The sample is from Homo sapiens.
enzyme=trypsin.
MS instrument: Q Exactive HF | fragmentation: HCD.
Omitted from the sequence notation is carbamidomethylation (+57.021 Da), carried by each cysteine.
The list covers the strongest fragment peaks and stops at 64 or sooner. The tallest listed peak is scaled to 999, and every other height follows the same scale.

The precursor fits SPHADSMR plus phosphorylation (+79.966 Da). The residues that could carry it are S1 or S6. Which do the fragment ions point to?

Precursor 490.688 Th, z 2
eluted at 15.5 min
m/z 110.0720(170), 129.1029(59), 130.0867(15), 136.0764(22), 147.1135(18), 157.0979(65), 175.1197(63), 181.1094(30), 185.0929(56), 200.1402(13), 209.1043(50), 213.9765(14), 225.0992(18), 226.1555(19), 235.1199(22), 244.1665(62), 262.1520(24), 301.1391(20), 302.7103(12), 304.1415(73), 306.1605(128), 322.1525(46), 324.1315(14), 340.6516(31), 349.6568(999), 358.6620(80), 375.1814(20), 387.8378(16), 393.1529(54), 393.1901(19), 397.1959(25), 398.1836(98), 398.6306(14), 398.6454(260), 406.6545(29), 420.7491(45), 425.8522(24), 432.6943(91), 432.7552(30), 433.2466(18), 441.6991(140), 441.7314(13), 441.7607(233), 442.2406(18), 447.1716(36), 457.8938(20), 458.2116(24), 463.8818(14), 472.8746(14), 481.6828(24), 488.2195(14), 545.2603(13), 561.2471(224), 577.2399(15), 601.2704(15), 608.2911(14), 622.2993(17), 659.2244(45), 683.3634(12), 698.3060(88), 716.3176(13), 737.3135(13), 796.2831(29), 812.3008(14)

It is S6, and not S1, that fits b2 at 185.0929, b3 at 322.1525 and y6^2 at 398.6454. The peptide is SPHADS[+79.9663]MR; the site is S6.

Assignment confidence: secure, 99%
What each peak is: 349.66 is y6-H3PO4^2, 398.65 is y6^2, 561.25 is y5-H3PO4, 110.07 is immonium H, 441.70 is prec-H3PO4^2, 306.16 is y2, 398.18 is y7-H3PO4^2, 698.31 is y6-H3PO4, 304.14 is b3-H2O, 157.10 is a2, 175.12 is y1, 185.09 is b2, 209.10 is HA internal, 322.15 is b3, 659.22 is y5, 447.17 is y7^2, 181.11 is HA-CO internal, 796.28 is y6, 481.68 is prec-H2O^2, 235.12 is PH internal, 375.18 is b4-H2O, 393.19 is b4, 577.24 is b6-H3PO4, 324.13 is HAD internal